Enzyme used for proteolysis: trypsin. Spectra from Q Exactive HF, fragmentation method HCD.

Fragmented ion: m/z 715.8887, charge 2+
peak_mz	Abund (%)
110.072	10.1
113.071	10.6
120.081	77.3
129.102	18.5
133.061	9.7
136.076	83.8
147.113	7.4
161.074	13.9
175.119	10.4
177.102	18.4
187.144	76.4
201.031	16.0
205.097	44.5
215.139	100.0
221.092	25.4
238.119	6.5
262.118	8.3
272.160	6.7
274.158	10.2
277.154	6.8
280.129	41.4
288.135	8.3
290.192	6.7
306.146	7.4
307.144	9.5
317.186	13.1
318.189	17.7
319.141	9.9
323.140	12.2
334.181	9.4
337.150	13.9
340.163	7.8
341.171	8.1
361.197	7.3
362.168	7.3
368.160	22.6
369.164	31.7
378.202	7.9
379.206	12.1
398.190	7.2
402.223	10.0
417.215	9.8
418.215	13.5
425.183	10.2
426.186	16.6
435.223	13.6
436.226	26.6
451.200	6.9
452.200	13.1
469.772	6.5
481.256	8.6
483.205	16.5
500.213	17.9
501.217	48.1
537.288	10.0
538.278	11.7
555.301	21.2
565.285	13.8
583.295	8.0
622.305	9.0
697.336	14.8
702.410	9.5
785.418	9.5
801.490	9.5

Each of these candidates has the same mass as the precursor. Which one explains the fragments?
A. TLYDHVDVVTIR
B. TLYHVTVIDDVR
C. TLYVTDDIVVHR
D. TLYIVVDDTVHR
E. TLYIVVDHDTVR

The answer is A.

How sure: 95%
Identified fragments:
| m/z | ion |
|---|---|
| 110.072 | H immonium |
| 136.076 | Y immonium |
| 175.119 | y1 |
| 187.144 | a2 |
| 215.139 | b2 |
| 378.202 | b3 |
| 469.772 | y8 2+ |
| 702.410 | y6 |
| 801.490 | y7 |